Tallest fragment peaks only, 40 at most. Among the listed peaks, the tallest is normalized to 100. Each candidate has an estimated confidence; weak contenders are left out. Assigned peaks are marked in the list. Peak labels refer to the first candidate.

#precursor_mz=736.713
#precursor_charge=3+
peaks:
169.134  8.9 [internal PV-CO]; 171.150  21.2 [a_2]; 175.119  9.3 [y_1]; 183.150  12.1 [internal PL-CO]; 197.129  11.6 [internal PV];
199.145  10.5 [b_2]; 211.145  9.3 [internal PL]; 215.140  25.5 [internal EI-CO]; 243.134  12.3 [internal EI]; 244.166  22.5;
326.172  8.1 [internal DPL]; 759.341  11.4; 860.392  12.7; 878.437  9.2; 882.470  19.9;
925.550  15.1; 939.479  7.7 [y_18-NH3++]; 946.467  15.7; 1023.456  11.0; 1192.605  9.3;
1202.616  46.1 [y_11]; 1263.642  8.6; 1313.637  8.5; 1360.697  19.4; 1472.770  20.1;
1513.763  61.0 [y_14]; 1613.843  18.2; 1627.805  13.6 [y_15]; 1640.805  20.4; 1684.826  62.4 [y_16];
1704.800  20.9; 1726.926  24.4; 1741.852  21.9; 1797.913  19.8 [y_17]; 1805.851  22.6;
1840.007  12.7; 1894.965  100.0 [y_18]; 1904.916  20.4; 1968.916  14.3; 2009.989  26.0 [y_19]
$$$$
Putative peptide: VVDPLGNPVDGLGEIESEGRR
Match probability: 90%
Elemental formula: C93H154N28O34
Backbone bonds with an ion: 8 of 20
Protein's organism: Streptomyces rimosus
Precursor neutral mass: 2207.117 Da
Order taken from the database: P8-D10, G11-R20

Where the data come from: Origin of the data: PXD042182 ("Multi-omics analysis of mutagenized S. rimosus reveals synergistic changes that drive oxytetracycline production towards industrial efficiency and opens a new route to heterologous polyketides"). Taxonomy: Streptomyces rimosus subsp. rimosus. Sample details: material: cells. Digestion enzyme: trypsin. Mass spectrometer used: Q Exactive HF. Peaks come from MaxQuant's processed lists, in which most multiply charged fragments are given as 1+.